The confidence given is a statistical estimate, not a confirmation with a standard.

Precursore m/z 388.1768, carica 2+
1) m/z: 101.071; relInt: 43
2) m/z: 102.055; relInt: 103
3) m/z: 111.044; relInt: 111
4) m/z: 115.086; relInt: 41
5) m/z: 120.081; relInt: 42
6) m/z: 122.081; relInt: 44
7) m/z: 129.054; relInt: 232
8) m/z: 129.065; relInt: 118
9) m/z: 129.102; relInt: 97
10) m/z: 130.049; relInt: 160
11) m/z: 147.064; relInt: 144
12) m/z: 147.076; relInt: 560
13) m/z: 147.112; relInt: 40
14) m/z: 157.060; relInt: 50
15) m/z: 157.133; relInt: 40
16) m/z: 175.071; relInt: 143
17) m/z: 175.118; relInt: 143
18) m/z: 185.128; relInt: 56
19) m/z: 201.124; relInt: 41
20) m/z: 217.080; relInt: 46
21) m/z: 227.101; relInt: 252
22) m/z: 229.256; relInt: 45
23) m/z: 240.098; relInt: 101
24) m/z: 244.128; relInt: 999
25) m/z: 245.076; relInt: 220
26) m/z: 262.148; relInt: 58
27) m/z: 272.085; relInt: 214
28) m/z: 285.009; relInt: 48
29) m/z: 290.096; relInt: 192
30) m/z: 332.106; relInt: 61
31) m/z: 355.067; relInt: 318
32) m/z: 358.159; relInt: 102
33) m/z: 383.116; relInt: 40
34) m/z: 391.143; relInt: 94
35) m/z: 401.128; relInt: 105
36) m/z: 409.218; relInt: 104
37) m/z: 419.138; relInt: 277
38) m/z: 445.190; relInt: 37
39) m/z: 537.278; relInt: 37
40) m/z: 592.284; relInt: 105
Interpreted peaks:
147.076 → y_1 +Q
244.128 → y_2 +P
175.071 → b_2 +SS
290.096 → b_3 +D
419.138 → b_4 +E
129.065 → y_1-H2O
130.049 → y_1-NH3
227.101 → y_2-NH3
157.060 → b_2-H2O
272.085 → b_3-H2O
401.128 → b_4-H2O
391.143 → a_4
217.080 → int. DE-CO
245.076 → int. DE
332.106 → int. SDE
358.159 → int. DEI
445.190 → int. SDEI
101.071 → imm(Q)
102.055 → imm(E)
Possible sequences: {"SSDEIPQ": 0.99}
Chemical formula: C31H50N8O15
Monoisotopic mass: 774.3396 Da
Error: -0.7 ppm
Explained intensity: 67%
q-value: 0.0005
Protein: Protein-export membrane protein SecG (VC_0640, Q9KU83)
Residues: 105-111

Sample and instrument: Organism: Vibrio cholerae O1 biovar El Tor str. N16961. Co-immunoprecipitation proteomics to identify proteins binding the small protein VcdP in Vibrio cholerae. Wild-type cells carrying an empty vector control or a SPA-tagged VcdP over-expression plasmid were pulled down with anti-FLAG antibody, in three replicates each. Sample conditions: material: cell lysate immunoprecipitate; genotype: wild type with SPA-tagged vcdP over-expression plasmid; treatment: anti-FLAG pull-down; medium: LB; time: mid-log phase. Protein cleavage by trypsin. Acquired on Q Exactive Plus with HCD.